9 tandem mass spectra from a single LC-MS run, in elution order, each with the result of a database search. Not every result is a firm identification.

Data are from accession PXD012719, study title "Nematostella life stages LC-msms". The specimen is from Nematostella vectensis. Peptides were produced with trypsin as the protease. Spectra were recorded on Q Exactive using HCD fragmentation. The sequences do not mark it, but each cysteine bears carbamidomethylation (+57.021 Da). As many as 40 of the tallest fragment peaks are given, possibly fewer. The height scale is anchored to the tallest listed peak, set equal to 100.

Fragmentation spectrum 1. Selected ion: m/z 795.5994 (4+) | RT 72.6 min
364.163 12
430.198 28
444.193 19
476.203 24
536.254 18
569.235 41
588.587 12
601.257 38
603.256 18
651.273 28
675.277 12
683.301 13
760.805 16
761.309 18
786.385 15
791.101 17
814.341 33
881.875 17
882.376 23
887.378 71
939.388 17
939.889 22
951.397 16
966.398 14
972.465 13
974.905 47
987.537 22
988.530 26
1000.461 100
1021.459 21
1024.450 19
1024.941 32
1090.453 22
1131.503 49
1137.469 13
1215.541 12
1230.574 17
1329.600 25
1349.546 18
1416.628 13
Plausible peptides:
- RFEN(-nh3)DGWLMVADNKGNPDGEHYDATCGK	0.30
Peak annotations: y3 = 364.163 | y5 = 536.254 | y6 = 651.273 | y7 = 814.341 | y8 = 951.397 | y8^2 = 476.203 | y10 = 1137.469 | y10^2 = 569.235 | y12 = 1349.546 | y12^2 = 675.277 | y14^2 = 760.805 | y16^2 = 881.875 | y17^2 = 939.388 | y18^2 = 974.905 | y19^2 = 1024.450 | y19^3 = 683.301 | y18-NH3^2 = 966.398 | precursor-H2O^4 = 791.101 | y14^2 iso1 = 761.309 | y16^2 iso1 = 882.376 | y17^2 iso1 = 939.889

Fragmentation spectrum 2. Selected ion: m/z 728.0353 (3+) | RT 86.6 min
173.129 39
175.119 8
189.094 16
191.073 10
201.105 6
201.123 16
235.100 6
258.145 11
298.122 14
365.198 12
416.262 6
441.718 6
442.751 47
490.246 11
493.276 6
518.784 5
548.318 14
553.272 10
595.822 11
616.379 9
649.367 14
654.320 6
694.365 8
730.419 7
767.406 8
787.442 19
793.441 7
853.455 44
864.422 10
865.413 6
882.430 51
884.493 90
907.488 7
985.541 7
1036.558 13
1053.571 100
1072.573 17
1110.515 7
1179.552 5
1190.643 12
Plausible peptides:
- STNHLTLDPMSTPGNSLLQR	0.75
Peak annotations: y1 = 175.119 | y3 = 416.262 | y5 = 616.379 | y6 = 730.419 | y7 = 787.442 | y8 = 884.493 | y8^2 = 442.751 | y9 = 985.541 | y9^2 = 493.276 | y10 = 1072.573 | b5 = 553.272 | b6 = 654.320 | b7 = 767.406 | b8 = 882.430 | b8^2 = 441.718 | b9^2 = 490.246 | b10 = 1110.515 | b8-H2O = 864.422 | b11-H2O = 1179.552 | SL-CO internal = 173.129 | SL internal = 201.123

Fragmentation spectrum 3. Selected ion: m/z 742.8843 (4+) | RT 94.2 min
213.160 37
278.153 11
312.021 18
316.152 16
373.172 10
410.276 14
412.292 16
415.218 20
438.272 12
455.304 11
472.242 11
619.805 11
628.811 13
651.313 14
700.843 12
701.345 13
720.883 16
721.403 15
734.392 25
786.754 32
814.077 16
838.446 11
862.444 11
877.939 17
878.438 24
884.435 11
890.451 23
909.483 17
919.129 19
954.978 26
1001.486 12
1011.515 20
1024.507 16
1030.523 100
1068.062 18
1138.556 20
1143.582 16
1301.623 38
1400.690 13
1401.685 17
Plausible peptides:
- VLSDIGVTDKANPSAVVYNDAGDKFLMK as its M+1 isotope	0.85
Peak annotations: y2 = 278.153 | y7 = 838.446 | y8 = 909.483 | y9 = 1024.507 | y10 = 1138.556 | y11 = 1301.623 | y11^2 = 651.313 | y12 = 1400.690 | y12^2 = 700.843 | y16^2 = 877.939 | y23^3 = 814.077 | y26^3 = 919.129 | b2 = 213.160 | b4 = 415.218 | LSD internal = 316.152 | SDIG internal = 373.172 | y12^2 iso1 = 701.345 | y16^2 iso1 = 878.438 | y12 iso1 = 1401.685

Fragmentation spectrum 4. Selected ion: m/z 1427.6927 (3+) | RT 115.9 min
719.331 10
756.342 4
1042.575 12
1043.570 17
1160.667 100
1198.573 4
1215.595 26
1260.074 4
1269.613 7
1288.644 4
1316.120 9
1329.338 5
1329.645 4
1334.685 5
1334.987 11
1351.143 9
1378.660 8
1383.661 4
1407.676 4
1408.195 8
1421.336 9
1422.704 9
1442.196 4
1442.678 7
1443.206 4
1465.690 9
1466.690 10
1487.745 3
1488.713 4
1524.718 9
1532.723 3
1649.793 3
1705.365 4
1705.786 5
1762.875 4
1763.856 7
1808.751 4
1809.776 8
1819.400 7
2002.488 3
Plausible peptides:
- NYPMHLDNSSFLGLDRHDLQYLAISYPQSAISQNNEK as its M+2 isotope	0.75
- NYPMHLDNSSFLGLDRHDLQ(deam)YLAISYPQSAISQNNEK as its M+1 isotope	0.10
The 1 Da shift has two readings: isotope or deamidation.
Peak annotations under the best match: y6 = 719.331 | y11 = 1215.595 | y12 = 1378.660 | y13 = 1465.690 | y15 = 1649.793 | y16 = 1762.875 | b6 = 756.342 | b23^2 = 1351.143 | b24^2 = 1407.676 | b26^2 = 1532.723 | b35^2 = 2002.488 | y11-NH3 = 1198.573 | b25-H2O^2 = 1442.196 | b25-NH3^2 = 1442.678 | precursor-NH3^3 = 1421.336 | y13 iso1 = 1466.690

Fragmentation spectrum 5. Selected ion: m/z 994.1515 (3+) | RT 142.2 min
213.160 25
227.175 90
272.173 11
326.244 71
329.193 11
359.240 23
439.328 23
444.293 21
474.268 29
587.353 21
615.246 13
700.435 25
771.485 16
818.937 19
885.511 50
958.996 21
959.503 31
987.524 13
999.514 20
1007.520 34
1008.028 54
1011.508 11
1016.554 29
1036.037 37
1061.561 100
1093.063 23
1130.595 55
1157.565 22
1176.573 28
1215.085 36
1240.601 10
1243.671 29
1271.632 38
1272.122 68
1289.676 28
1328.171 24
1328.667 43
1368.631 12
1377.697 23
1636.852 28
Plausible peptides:
- M(ox)ADESVCVGPPPTGASYLNMNAILDAIR as its M+2 isotope	0.90
Peak annotations: y3 = 359.240 | y4 = 474.268 | y5 = 587.353 | y6 = 700.435 | y7 = 771.485 | y8 = 885.511 | y9 = 1016.554 | y10 = 1130.595 | y11 = 1243.671 | y18^2 = 958.996 | y19^2 = 1007.520 | y20^2 = 1036.037 | y9-NH3 = 999.514 | y18^2 iso1 = 959.503 | y19^2 iso1 = 1008.028

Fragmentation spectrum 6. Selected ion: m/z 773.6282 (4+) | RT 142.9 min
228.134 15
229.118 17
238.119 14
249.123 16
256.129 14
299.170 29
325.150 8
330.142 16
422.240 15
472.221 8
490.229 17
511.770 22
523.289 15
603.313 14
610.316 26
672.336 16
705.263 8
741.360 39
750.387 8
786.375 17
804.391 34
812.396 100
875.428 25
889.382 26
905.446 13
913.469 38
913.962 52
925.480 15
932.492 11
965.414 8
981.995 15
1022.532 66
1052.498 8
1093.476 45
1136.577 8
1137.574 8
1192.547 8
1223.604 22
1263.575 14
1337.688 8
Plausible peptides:
- AINPECGFFGVAPGTSFLSNPIAMSTFQK as its M+3 isotope	0.98
Peak annotations: y3 = 422.240 | y4 = 523.289 | y5 = 610.316 | y6 = 741.360 | y7 = 812.396 | y8 = 925.480 | y9 = 1022.532 | y9^2 = 511.770 | y10 = 1136.577 | y11 = 1223.604 | y17^2 = 913.469 | b3 = 299.170 | b8 = 889.382 | b10 = 1093.476 | b11 = 1192.547 | b12 = 1263.575 | IN internal = 228.134 | PGT-H2O internal = 238.119 | TF internal = 249.123 | PGT internal = 256.129 | PGTSF internal = 490.229 | PGTSFL internal = 603.313 | y10 iso1 = 1137.574

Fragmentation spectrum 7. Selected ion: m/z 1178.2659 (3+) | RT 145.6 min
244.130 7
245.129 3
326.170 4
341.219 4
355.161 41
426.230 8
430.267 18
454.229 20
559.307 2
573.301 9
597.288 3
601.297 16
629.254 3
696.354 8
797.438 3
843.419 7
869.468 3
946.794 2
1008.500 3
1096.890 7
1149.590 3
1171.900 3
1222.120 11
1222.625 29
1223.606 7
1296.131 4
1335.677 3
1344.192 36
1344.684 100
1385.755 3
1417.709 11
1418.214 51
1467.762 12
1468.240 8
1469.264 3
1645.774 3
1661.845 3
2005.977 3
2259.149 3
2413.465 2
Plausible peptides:
- LEPEQVFPFPEVLTQDQ(deam)EEELRAFVEPVSK as its M+2 isotope	0.70
- LEPEQVFPFPEVLTQ(deam)DQEEELRAFVEPVSK as its M+2 isotope	0.10
- LEPEQVFPFPEVLTQDQEEELRAFVEPVSK as its M+3 isotope	0.05
The 1 Da shift has two readings: isotope or deamidation.
Peak annotations under the best match: y4 = 430.267 | y5 = 559.307 | y14 = 1661.845 | y17 = 2005.977 | y21^2 = 1222.625 | y22^2 = 1296.131 | y23^2 = 1344.684 | y24^2 = 1418.214 | y25^2 = 1467.762 | y28^3 = 1096.890 | b5 = 597.288 | b6 = 696.354 | b7 = 843.419 | y12-H2O = 1385.755 | y23-H2O^2 = 1335.677 | precursor-NH3^3 = 1171.900 | FP internal = 245.129 | PEV internal = 326.170 | PEQ internal = 355.161 | PEQV internal = 454.229 | PEQVF internal = 601.297

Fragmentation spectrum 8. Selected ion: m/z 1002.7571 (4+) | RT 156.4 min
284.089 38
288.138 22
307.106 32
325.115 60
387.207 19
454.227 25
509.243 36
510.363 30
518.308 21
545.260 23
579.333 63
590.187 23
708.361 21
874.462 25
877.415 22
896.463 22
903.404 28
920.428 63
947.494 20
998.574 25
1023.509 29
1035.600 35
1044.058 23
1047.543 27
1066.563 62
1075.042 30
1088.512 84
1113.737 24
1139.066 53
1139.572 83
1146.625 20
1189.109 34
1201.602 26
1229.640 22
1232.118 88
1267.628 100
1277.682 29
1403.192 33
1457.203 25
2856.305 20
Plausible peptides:
- MVGVYQQNPALGDVASVEQQLAENAKELDTVGDELFK as its M+2 isotope	0.90
Peak annotations: y6 = 708.361 | y9 = 1023.509 | y20^2 = 1139.066 | y22^2 = 1232.118 | y23^2 = 1267.628 | y26^2 = 1403.192 | b3 = 288.138 | b4 = 387.207 | b8 = 920.428 | b10 = 1088.512 | b11 = 1201.602 | b8-NH3 = 903.404 | PALGD internal = 454.227 | y20^2 iso1 = 1139.572

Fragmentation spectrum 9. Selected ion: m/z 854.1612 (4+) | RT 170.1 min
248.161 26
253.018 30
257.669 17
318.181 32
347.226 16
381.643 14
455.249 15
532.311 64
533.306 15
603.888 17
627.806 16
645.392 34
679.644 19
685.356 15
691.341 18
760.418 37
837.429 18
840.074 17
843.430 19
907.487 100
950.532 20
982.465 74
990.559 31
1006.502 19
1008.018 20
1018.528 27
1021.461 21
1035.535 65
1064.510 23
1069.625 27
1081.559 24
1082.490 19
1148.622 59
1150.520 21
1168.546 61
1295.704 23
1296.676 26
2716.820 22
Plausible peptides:
- LYTQAGGYGAWMASVNDGFQFLQFDLGQVTK as its M+1 isotope	0.60
- LYTQAGGYGAWMASVN(deam)DGFQFLQFDLGQVTK	0.25
The 1 Da shift has two readings: isotope or deamidation.
Peak annotations under the best match: y2 = 248.161 | y3 = 347.226 | y5 = 532.311 | y6 = 645.392 | y7 = 760.418 | y8 = 907.487 | y9 = 1035.535 | y10 = 1148.622 | y11 = 1295.704 | b7 = 691.341 | b10 = 982.465 | b11 = 1168.546 | y9-NH3 = 1018.528 | b11-H2O = 1150.520